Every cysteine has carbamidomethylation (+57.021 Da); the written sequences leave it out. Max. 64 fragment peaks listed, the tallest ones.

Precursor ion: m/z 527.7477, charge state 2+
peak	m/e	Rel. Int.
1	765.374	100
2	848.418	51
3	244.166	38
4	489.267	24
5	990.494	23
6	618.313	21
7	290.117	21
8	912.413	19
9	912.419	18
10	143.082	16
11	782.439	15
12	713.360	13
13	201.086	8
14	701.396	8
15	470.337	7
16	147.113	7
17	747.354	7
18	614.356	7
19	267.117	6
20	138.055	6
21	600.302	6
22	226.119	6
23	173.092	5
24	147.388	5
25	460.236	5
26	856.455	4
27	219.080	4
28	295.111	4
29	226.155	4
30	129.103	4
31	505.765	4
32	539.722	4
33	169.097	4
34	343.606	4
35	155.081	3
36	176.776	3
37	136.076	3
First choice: AAM(+15.99)FETGSPK (0.99)
Precursor mass error: +0.7 ppm
Share of listed intensity explained: 68%
Neutral mass: 1053.481 Da
Residues the ladder does not order: T6-S8
Explained peaks:
m/z 765.374: y7
m/z 848.418: y8-CH4SO
m/z 244.166: y2
m/z 489.267: y5
m/z 618.313: y6
m/z 290.117: b3
m/z 912.413: y8
m/z 143.082: b2
m/z 147.113: y1
m/z 267.117: int M(+15.99)F-CO
m/z 600.302: y6-H2O
m/z 226.119: b3-CH4SO
m/z 219.080: int AM(+15.99)
m/z 295.111: int M(+15.99)F
m/z 226.155: y2-H2O
m/z 129.103: y1-H2O

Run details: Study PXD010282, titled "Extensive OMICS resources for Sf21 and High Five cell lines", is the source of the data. Species in the dataset: Spodoptera frugiperda and Trichoplusia ni. Cell pellets lysed by sonication in RapiGest, reduced/alkylated, TCA precipitated, LysC/trypsin digested, HLB desalted, offline high-pH RP fractionation into 10 pooled fractions; nanoLC-MS/MS DDA HCD on Orbitrap Fusion Lumos. Conditions of this sample: strain: High Five; material: cells; extract: tryptic peptides, high pH reversed-phase prefractionated; method: MaxQuant Andromeda peak list, HCD FTMS. Cleavage enzyme: trypsin. These are deconvoluted peaks, so an ion of higher charge, the precursor included, can appear at its 1+ m/z.